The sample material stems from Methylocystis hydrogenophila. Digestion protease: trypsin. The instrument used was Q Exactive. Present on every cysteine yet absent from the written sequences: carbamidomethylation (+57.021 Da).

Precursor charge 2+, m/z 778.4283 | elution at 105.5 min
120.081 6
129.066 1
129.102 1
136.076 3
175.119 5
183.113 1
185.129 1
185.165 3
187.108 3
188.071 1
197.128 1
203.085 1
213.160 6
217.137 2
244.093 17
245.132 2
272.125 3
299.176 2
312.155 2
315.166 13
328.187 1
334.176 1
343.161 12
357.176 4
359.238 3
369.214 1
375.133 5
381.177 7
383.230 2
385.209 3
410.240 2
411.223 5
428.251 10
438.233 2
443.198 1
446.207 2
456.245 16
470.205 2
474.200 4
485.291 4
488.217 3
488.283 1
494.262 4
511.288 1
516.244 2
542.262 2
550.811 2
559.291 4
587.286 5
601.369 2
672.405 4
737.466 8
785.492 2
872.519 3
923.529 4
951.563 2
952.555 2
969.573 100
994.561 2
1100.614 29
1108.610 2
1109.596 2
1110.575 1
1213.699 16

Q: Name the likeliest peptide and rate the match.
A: AGDVLMPSLALEALR
Posterior probability: 99%

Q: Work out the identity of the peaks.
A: 969.573 y9; 1100.614 y10; 244.093 b3; 1213.699 y11; 456.245 b5; 315.166 a4; 343.161 b4; 428.251 y8-17^2; 213.160 internal VL; 175.119 y1; 587.286 b6; 485.291 y9^2; 672.405 y6; 559.291 a6; 872.519 y8; 359.238 y3; 272.125 internal GDV; 385.209 internal GDVL; 185.165 internal VL-28; 245.132 internal LM; 785.492 y7; 951.563 y9-18; 601.369 y5; 217.137 internal LM-28; 438.233 b5-18; 550.811 y10^2; 952.555 y9-17; 369.214 internal PSLA; 129.066 b2; 328.187 internal DVL; 488.283 y4; 185.129 internal LA